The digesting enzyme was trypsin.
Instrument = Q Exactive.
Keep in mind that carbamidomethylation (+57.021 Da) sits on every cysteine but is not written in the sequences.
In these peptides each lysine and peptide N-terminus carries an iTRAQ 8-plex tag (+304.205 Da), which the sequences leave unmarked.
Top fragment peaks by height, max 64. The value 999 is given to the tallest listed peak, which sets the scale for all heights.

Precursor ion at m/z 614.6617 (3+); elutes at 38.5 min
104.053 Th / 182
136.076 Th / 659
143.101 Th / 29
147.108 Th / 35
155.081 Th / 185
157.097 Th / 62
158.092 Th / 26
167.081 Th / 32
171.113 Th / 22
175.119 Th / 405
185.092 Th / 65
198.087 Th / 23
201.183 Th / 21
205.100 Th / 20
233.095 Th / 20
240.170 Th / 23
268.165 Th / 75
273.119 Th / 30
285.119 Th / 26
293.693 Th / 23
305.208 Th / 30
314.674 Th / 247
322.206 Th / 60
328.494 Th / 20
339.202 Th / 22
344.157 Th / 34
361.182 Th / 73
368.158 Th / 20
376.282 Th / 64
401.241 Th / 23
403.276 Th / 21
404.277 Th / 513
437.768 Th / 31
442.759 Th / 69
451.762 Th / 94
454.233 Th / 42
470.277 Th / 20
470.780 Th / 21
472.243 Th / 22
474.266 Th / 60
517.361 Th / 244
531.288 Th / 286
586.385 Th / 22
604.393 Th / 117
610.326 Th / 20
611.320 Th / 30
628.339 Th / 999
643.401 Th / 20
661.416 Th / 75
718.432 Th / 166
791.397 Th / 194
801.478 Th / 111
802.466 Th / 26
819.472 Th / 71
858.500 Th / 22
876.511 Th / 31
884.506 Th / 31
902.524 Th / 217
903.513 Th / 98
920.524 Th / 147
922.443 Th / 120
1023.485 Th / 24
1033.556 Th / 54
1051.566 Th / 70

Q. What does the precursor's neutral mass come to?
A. A neutral mass of 1840.963 Da follows from (m/z − 1.00728) × 3.

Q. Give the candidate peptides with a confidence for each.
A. VLSGGTTMYPGIADR (confidence 99%)

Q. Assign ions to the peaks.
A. 628.339 [y6]; 136.076 [Imm-Y]; 404.277 [b1]; 175.119 [y1]; 531.288 [y5]; 314.674 [y6²⁺]; 517.361 [b2]; 902.524 [b7-H2O]; 791.397 [y7]; 155.081 [PG internal]; 104.053 [Imm-M]; 718.432 [b5]; 920.524 [b7]; 922.443 [y8]; 604.393 [b3]; 801.478 [b6-H2O]; 268.165 [PGI internal]; 661.416 [b4]; 361.182 [y3]; 819.472 [b6]; 1051.566 [b8]; 376.282 [a1]; 474.266 [y4]; 1033.556 [b8-H2O]; 344.157 [y3-NH3]; 273.119 [y2-NH3]; 611.320 [y6-NH3]; 305.208 [whole tag]; 158.092 [y1-NH3]; 1023.485 [y9]; 171.113 [GI internal]; 586.385 [b3-H2O]; 339.202 [PGIA internal]; 233.095 [TM internal]; 205.100 [TM-CO internal]; 610.326 [y6-H2O]; 643.401 [b4-H2O]

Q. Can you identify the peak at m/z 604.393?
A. m/z 604.393 is identified as b3, representing the first 3 residues (VLS), charge 1+.

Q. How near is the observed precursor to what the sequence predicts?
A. Theory gives m/z 614.6626; the error is then -1.5 ppm.

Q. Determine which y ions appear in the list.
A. y1, y3, y4, y5, y6, y7, y8 and y9.